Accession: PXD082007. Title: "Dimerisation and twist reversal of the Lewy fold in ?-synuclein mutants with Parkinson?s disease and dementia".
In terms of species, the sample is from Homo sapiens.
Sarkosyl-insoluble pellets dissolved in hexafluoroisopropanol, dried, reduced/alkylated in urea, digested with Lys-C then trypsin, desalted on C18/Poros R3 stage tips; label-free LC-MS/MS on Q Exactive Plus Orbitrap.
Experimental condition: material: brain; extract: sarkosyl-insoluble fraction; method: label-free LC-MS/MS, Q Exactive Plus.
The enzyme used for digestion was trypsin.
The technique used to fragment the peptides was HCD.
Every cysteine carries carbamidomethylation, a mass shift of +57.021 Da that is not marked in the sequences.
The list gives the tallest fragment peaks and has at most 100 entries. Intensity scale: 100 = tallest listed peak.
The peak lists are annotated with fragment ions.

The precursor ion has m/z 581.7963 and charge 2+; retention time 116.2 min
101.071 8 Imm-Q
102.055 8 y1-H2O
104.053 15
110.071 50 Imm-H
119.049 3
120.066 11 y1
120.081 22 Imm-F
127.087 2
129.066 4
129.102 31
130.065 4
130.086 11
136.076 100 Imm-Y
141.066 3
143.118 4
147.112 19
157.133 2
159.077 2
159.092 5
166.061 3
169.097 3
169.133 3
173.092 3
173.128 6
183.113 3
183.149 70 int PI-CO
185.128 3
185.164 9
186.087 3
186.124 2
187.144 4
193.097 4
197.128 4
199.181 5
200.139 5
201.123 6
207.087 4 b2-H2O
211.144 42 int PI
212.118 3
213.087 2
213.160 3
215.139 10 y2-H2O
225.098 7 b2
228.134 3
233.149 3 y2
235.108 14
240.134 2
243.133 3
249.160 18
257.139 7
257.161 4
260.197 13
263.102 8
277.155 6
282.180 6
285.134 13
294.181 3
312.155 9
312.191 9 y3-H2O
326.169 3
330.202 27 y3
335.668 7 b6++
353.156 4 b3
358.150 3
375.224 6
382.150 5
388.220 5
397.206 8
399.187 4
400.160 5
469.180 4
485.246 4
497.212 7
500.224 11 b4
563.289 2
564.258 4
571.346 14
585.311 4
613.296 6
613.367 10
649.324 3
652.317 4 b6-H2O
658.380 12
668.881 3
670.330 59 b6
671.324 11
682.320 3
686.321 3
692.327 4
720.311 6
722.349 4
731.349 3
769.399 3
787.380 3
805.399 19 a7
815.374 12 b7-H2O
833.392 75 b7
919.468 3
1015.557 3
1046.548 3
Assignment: HSQFIGYPIT
Reliability: 80%
Also possible: HSQFLGYPIT (20%)
These differ only by I and L, which have the same mass.